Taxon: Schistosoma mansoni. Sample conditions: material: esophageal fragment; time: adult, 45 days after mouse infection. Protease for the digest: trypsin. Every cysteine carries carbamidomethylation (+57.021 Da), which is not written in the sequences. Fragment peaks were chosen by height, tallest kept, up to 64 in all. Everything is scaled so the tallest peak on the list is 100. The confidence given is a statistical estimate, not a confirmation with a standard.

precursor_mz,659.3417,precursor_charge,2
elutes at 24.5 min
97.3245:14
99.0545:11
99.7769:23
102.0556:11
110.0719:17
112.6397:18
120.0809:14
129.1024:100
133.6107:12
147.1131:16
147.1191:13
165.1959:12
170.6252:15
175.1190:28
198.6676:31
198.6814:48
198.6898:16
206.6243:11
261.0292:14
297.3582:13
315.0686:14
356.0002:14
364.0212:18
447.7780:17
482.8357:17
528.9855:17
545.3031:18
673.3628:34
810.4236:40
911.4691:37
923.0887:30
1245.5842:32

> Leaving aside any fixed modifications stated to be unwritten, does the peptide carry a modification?
None.

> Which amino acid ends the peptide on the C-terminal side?
Arginine, R.

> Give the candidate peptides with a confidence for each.
KFMTHQVEAAR (prob. 0.99)

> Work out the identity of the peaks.
y_1 175.1190; y_5 545.3031; y_6 673.3628; y_7 810.4236; y_8 911.4691; immonium E 102.0556; immonium H 110.0719; immonium F 120.0809

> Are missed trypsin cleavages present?
Cleavage did not occur after K1; the total is 1.

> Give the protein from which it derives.
Heat shock protein 70 (Hsp70)-4, putative (C4QFX9), residues 87 to 97; number of other genes with the same peptide: 1.

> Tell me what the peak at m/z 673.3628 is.
m/z 673.3628 is labelled y_6, which refers to the last 6 residues (QVEAAR), charge 1+.